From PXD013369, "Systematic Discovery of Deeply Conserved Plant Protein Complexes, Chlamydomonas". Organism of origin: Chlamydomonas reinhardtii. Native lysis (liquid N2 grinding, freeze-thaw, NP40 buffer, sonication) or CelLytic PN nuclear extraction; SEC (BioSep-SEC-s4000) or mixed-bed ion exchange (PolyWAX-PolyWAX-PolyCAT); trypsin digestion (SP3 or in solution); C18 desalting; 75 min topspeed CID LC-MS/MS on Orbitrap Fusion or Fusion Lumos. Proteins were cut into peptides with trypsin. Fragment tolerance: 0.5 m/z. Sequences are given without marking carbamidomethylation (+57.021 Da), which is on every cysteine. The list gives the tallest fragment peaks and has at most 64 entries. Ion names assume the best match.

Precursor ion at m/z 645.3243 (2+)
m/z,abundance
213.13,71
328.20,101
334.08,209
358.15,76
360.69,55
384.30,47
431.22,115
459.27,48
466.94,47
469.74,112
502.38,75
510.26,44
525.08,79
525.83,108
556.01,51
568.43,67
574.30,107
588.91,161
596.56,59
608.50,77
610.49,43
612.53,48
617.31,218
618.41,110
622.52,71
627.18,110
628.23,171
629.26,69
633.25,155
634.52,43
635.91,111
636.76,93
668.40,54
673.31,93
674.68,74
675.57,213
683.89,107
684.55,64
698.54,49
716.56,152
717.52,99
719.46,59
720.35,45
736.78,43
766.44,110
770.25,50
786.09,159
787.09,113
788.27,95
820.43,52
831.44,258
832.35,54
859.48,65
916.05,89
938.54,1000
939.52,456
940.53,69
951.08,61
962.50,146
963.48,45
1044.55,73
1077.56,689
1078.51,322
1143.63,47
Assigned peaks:
  502.38 y5
  617.31 y6 +D
  716.56 y7 +V
  831.44 y8 +D
  962.50 y9 +M
  1077.56 y10 +D
  588.91 y11++ +V
  213.13 b2 +IV
  328.20 b3 +D
  459.27 b4 +M
  574.30 b5 +D
  673.31 b6 +V
  859.48 b8 +DA
  1044.55 b10 +GQ
  1143.63 b11 +V
  698.54 y7-H2O
  431.22 y4 or a4
  618.41 y6 isotope
  832.35 y8 isotope
  963.48 y9 isotope
  1078.51 y10 isotope
Top hit: IVDMDVDAGQVK (prob. 0.99)
Chemical formula: C54H92N14O20S
Monoisotopic mass: 1288.6333 Da
Precursor mass error: +0.6 ppm
Share of listed intensity explained: 38%
Backbone bonds with an ion: 10 of 11
Stretches of unproven order: G9-Q10